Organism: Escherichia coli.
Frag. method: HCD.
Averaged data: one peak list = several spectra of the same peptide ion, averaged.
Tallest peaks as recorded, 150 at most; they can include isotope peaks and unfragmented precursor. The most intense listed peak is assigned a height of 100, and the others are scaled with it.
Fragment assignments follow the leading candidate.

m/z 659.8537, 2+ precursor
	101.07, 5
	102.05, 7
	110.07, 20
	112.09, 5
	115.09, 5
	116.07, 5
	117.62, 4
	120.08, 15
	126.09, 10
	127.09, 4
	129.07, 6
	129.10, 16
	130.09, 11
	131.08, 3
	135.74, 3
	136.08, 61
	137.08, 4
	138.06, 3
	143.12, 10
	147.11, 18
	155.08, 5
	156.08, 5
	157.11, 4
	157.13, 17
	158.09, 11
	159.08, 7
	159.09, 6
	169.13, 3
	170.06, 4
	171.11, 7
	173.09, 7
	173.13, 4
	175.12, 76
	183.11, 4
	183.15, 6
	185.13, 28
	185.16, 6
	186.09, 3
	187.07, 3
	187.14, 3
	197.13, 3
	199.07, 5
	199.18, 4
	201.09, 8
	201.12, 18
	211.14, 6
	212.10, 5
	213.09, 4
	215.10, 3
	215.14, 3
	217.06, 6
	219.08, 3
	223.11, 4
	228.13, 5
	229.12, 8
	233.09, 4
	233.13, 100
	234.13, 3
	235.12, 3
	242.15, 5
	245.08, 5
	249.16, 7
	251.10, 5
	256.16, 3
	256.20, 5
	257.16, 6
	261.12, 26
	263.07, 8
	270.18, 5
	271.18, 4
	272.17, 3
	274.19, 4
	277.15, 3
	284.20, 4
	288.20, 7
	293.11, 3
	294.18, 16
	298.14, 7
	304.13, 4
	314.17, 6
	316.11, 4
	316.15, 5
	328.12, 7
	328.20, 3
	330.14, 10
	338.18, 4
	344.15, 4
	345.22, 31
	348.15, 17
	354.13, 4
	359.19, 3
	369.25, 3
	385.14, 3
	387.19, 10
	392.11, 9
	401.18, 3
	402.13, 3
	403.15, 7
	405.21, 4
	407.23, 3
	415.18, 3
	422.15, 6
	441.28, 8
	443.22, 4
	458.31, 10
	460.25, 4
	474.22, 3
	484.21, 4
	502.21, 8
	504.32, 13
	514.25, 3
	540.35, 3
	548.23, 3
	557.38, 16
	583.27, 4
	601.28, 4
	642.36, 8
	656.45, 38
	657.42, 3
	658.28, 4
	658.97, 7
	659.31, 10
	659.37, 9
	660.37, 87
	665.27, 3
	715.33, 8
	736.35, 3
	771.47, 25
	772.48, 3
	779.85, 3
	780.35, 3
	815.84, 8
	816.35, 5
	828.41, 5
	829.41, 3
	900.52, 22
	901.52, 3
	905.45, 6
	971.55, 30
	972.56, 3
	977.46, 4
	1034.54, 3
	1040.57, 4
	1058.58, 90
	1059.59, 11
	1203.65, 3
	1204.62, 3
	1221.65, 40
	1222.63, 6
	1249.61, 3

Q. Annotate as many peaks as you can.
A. 175.12 is y1 +R, 288.20 is y2 +L, 458.31 is y3 +K[+42.0106], 557.38 is y4 +V, 656.45 is y5 +V, 771.47 is y6 +D, 900.52 is y7 +E, 971.55 is y8 +A, 1058.58 is y9 +S, 1221.65 is y10 +Y, 261.12 is b2 +PY, 348.15 is b3 +S, 548.23 is b5 +AE, 157.11 is y1-18, 158.09 is y1-17, 271.18 is y2-17, 441.28 is y3-17, 540.35 is y4-17, 1040.57 is y9-18, 1204.62 is y10-17, 330.14 is b3-18, 401.18 is b4-18, 233.13 is a2, 131.08 is internal-SA-28, 159.08 is internal-SA, 173.09 is internal-AE-28, 201.09 is internal-AE, 215.10 is internal-DV, 223.11 is internal-YS-28, 233.09 is internal-YS-18, 245.08 is internal-ED, 251.10 is internal-YS, 256.20 is internal-K[+42.0106]L-28, 270.18 is internal-VK[+42.0106], 284.20 is internal-K[+42.0106]L, 314.17 is internal-DVV, 316.11 is internal-AED, 344.15 is internal-EDV, 369.25 is internal-VVK[+42.0106], 403.15 is internal-SAED, 415.18 is internal-AEDV, 443.22 is internal-EDVV, 102.05 is Imm-E, 112.09 is Imm-R-17, 126.09 is Imm-K(ac)-17, 136.08 is Imm-Y, 143.12 is Imm-K(ac), 137.08 is Imm-Y M+1, 234.13 is a2 M+1, 772.48 is y6 M+1, 901.52 is y7 M+1, 972.56 is y8 M+1, 1059.59 is y9 M+1

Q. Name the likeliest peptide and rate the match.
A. PYSAEDVVK[+42.0106]LR, very strong

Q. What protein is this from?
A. Isocitrate lyase (aceA, P0A9G6), residues 26 to 36.